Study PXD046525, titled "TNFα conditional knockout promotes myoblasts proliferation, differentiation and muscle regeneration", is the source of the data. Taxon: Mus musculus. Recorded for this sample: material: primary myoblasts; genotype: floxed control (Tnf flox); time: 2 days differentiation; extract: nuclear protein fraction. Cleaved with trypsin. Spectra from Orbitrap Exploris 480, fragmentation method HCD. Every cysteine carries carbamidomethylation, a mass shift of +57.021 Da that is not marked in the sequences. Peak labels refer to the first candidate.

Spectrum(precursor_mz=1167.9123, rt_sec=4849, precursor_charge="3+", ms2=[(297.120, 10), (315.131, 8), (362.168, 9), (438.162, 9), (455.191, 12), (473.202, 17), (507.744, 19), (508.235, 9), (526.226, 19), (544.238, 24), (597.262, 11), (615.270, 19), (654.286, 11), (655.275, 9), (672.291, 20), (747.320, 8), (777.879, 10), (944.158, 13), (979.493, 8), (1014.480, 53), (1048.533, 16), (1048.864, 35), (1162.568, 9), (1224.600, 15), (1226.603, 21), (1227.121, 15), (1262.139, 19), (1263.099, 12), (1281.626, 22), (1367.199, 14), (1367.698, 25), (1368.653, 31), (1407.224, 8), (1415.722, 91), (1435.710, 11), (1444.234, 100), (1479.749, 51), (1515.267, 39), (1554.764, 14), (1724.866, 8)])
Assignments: 1444.234 = y28^2+, 1415.722 = y27^2+, 1014.480 = y9, 1479.749 = y29^2+, 1515.267 = y30^2+, 1368.653 = y13, 1367.698 = y26^2+ M+1, 544.238 = b6, 1281.626 = y12, 1226.603 = y23^2+, 672.291 = b8, 615.270 = b7, 1262.139 = y24^2+, 507.744 = y9^2+, 526.226 = b6-H2O, 473.202 = b5, 1224.600 = y11, 1554.764 = y14, 1367.199 = y26^2+, 455.191 = b5-H2O, 597.262 = b7-H2O, 1435.710 = b16, 654.286 = b8-H2O, 777.879 = y14^2+, 655.275 = b8-NH3, 1724.866 = y16, 979.493 = b11, 315.131 = y5-NH3^2+, 747.320 = y6, 1407.224 = y27-NH3^2+
Candidate: ASEGQAAGPPIAGQEALTQGLWSGPLPGLTSHCSR
Estimated confidence: 0.90
Mods: only the fixed ones; Chemical formula: C150H237N45O50S; Calculated mass: 3500.7107 Da; Bond coverage: 15 of 34; Protein match: Processing of 1, ribonuclease P/MRP family, (S. cerevisiae) (Pop1, Q8K205); Position in protein: 948-982; Protein's organism: Mus musculus; Precursor neutral mass: 3500.715 Da; Residues whose order the peaks leave open: A1-Q5, P10-I11, G13-A16, L17-Q19, G20-L21, P25-L26, P27-L29, T30-R35